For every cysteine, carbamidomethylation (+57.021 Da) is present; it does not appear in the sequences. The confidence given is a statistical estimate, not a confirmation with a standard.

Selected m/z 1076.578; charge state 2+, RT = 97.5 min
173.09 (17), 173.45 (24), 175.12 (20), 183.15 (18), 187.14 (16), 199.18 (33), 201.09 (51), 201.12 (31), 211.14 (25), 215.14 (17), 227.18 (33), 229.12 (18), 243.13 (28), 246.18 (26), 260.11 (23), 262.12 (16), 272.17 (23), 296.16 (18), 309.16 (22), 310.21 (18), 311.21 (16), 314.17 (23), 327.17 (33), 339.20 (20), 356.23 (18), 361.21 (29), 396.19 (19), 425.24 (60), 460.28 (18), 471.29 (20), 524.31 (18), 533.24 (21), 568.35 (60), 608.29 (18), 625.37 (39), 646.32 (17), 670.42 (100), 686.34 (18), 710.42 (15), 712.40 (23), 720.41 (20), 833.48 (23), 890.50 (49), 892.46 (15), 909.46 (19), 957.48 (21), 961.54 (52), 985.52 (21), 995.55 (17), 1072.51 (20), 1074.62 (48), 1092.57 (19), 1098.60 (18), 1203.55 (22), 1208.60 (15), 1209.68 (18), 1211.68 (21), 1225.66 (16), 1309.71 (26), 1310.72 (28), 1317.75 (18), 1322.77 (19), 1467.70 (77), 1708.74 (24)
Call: KLNPSMNGVILCLSGPPGIGK (90%)
Mods: only the fixed ones
Monoisotopic mass: 2151.1544 Da
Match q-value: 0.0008
From protein: Lon protease (lon, Q8RHK0)
Residues the ladder does not order: K1-N3, P4-V9, C12-L13, P17-K21
Matched peaks:
m/z 568.35: y6
m/z 625.37: y7
m/z 712.40: y8
m/z 985.52: y10
m/z 1211.68: y12
m/z 339.20: b3-NH3
m/z 471.29: y5
m/z 1098.60: y11
m/z 356.23: b3

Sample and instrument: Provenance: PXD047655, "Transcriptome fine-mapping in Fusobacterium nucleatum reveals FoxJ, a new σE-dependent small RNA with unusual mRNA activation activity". Species sampled: Fusobacterium nucleatum subsp. nucleatum ATCC 23726. Recorded for this sample: strain: ATCC 23726; material: cells; genome: NZ_CP028109.1. The sample was digested using trypsin. Spectra were recorded on Orbitrap Fusion using HCD fragmentation.